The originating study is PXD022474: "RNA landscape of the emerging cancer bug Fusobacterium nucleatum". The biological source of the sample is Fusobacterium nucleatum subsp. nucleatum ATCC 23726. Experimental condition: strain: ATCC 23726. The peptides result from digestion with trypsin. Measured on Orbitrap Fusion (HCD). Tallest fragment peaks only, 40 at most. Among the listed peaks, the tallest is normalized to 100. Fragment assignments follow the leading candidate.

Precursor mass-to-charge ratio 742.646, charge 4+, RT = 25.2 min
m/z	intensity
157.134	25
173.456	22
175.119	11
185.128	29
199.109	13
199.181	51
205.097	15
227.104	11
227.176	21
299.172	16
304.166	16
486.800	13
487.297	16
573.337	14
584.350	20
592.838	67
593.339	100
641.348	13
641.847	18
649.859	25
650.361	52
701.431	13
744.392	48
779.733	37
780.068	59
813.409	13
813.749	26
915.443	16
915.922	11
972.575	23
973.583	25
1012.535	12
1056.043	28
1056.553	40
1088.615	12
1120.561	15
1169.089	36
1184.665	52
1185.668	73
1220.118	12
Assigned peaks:
199.181: a2
227.176: b2
779.733: y23^3
780.068: y23^3 isotope
813.409: y24^3
813.749: y24^3 isotope
1012.535: y20^2
1056.043: y21^2
1056.553: y21^2 isotope
1120.561: y22^2
1169.089: y23^2
Proposed peptides: {"IIGFVTPESGSGGEGEGKGNRKPEPLNIK": "60%"}
Observed mass: 2966.555 Da